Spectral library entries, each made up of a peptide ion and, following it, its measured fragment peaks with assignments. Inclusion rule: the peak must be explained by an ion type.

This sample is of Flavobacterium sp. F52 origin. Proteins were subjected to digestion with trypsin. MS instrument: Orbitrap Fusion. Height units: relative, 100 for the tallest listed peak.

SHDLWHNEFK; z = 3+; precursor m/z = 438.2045
294.182 33 y2
337.671 17 y5(2+)
340.128 70 b3
388.679 21 b6(2+)
405.209 26 y3-H2O
409.193 90 y9(3+)
430.703 27 y6(2+)
445.698 40 b7(2+)
453.209 32 b4
510.221 44 b8(2+)
519.254 18 y4-H2O
537.264 100 y4
544.759 35 y8(2+)
674.320 79 y5
860.402 44 y6
ID confidence: 99%

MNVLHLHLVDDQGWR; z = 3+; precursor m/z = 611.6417
246.092 52 b2
345.160 38 b3
364.231 14 int LHL
423.220 15 b7(2+)
479.767 75 b8(2+)
529.299 32 b9(2+)
546.281 43 y4
567.960 23 y14(3+)
605.632 13 precursor-H2O(3+)
605.967 83 precursor-NH3(3+)
644.326 12 b11(2+)
661.300 27 y5
688.345 92 y11(2+)
728.355 10 b13-NH3(2+)
744.881 86 y12(2+)
745.384 91 y12(2+) iso1
776.327 90 y6
794.420 100 y13(2+)
845.443 16 b7
851.443 80 y14(2+)
875.399 47 y7
988.480 11 y8
ID confidence: 99%